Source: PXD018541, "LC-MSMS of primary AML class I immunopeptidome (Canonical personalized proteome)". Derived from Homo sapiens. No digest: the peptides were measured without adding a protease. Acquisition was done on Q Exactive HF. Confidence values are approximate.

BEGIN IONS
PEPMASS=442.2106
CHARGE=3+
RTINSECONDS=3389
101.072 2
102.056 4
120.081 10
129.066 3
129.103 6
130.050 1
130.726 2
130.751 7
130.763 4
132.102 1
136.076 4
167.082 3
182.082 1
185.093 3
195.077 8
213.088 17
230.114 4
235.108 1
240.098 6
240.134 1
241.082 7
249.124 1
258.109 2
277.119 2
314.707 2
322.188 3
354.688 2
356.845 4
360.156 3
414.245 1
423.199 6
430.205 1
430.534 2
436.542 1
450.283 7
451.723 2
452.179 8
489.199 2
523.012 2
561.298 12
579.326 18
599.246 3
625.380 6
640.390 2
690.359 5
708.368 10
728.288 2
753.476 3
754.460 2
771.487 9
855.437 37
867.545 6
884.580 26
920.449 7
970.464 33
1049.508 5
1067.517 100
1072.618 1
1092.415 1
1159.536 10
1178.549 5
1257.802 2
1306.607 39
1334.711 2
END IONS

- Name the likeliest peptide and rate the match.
  QEPDFEEKRF
Match probability: 99%
Also possible: n/a

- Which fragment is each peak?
  y2 (322.188) | y3 (450.283) | y4 (579.326) | y5 (708.368) | y5++ (354.688) | y6 (855.437) | y7 (970.464) | y8 (1067.517) | b2 (258.109) | b9 (1159.536) | y5-H2O (690.359) | y8-H2O (1049.508) | y9-H2O (1178.549) | b2-H2O (240.098) | b2-NH3 (241.082) | b4-H2O (452.179) | b5-H2O (599.246) | b6-H2O (728.288) | a1 (101.072) | a2 (230.114) | internal PD-CO (185.093) | internal PD (213.088) | internal FE-CO (249.124) | internal FE (277.119) | internal PDF (360.156) | internal EKR (414.245) | internal EPDF (489.199) | E immonium (102.056) | F immonium (120.081)